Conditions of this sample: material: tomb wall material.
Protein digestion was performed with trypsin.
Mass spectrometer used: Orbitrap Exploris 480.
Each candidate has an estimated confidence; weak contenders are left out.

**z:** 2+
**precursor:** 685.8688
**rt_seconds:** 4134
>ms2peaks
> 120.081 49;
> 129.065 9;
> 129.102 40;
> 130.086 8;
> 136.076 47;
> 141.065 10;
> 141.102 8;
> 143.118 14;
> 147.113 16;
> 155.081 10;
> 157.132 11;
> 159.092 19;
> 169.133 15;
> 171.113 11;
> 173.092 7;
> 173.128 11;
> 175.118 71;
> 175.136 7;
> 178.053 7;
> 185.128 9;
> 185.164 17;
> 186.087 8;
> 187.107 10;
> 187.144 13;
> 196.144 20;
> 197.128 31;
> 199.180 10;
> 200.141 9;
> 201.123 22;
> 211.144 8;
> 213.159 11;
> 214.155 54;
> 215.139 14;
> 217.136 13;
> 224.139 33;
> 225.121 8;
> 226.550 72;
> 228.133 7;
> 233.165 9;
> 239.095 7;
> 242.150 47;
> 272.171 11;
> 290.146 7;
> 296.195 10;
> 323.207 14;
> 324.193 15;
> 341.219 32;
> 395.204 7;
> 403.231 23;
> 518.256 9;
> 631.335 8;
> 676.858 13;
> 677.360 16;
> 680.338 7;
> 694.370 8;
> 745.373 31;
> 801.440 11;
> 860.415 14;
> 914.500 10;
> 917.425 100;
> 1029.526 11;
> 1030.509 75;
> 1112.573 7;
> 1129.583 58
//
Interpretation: QLVLGDNLDLDR
Conf.: very high, 99%
Runners-up: none
Modifications: none
Formula: C58H99N17O21
Theoretical neutral mass: 1369.7201 Da
Mass error: +2.1 ppm
Share of listed intensity explained: 53%
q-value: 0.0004
Measured neutral mass: 1369.723 Da
Ion assignments:
175.118 y1
290.146 y2
403.231 y3
518.256 y4
631.335 y5
745.373 y6
860.415 y7
917.425 y8
1030.509 y9
1129.583 y10
242.150 b2
341.219 b3
1112.573 y10-NH3
224.139 b2-H2O
225.121 b2-NH3
323.207 b3-H2O
324.193 b3-NH3
214.155 a2
676.858 prec-H2O 2+
677.360 prec-NH3 2+
143.118 internal LG-CO
171.113 internal LG
185.164 internal LV-CO
213.159 internal LV
228.133 internal NL